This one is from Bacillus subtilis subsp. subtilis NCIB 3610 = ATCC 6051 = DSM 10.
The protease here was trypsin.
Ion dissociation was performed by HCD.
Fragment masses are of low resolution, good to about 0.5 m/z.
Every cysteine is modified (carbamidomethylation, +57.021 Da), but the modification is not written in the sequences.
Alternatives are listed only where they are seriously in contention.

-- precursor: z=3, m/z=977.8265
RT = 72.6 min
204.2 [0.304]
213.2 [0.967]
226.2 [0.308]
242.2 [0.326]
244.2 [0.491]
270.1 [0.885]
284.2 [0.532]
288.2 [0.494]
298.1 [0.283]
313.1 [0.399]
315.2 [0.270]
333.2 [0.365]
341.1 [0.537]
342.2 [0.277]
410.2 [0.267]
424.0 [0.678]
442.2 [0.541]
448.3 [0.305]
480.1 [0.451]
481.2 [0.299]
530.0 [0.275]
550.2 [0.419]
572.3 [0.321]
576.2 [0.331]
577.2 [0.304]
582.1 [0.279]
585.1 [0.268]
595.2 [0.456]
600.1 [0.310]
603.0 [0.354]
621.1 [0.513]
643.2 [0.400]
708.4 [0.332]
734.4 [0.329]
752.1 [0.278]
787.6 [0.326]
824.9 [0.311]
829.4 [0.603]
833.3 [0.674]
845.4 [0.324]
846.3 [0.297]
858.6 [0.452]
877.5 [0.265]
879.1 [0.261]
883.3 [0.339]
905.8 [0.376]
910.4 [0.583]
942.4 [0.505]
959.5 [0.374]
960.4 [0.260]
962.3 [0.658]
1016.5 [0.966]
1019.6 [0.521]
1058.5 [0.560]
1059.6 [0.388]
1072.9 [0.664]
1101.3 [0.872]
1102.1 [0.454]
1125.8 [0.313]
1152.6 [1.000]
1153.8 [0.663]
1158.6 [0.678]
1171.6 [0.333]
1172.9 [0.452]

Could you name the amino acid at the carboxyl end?
K, that is, lysine.

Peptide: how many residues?
Length: 27 residues.

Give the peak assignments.
ion	m/z
y2+	244.2
y4+	448.3
y5+	595.2
y5++	298.1
y6+	708.4
y7+	845.4
y15+++	585.1
y16++	905.8
y17++	962.3
y18++	1019.6
y19++	1101.3
y23+++	858.6
b3+	288.2
y2-H2O+	226.2

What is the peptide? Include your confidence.
EGTATGTLYDLGSHIIDQTLHLFGM(ox)PK
Confidence: very high, 99%

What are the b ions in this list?
b3.